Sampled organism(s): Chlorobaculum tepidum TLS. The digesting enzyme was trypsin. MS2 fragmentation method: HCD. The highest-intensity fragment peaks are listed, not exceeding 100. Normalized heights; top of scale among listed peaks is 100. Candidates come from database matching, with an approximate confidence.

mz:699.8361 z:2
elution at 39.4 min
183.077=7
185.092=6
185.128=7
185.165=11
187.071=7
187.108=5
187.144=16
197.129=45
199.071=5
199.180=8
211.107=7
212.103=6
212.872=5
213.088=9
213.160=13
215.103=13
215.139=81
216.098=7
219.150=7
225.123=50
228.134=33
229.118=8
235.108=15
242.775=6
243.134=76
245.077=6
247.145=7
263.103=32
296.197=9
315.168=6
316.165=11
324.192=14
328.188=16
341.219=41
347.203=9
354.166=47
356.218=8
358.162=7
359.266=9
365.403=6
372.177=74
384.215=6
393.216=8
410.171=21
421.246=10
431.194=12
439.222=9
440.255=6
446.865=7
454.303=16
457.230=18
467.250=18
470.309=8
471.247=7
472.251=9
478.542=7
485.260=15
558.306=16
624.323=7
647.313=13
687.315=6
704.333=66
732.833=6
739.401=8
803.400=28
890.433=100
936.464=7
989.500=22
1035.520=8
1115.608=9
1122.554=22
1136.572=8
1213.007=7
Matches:
1) FDFVSVGGQDATR (99%)
Modifications: none
Chemical formula: C61H91N17O21
Monoisotopic mass: 1397.6575 Da
Error: +0.1 ppm
Bonds covered: 7 of 12
Protein: Homocitrate synthase (nifV, Q8KC96)
Taxon: Chlorobaculum tepidum
Precursor neutral mass: 1397.658 Da
Order taken from the database: F1-D2, G8-D10, A11-R13
Peak labels: y9 (890.433) | y7 (704.333) | b2 (263.103) | y8 (803.400) | y10 (989.500) | b3 (410.171) | a2 (235.108) | y6 (647.313) | y3 (347.203) | y11 (1136.572)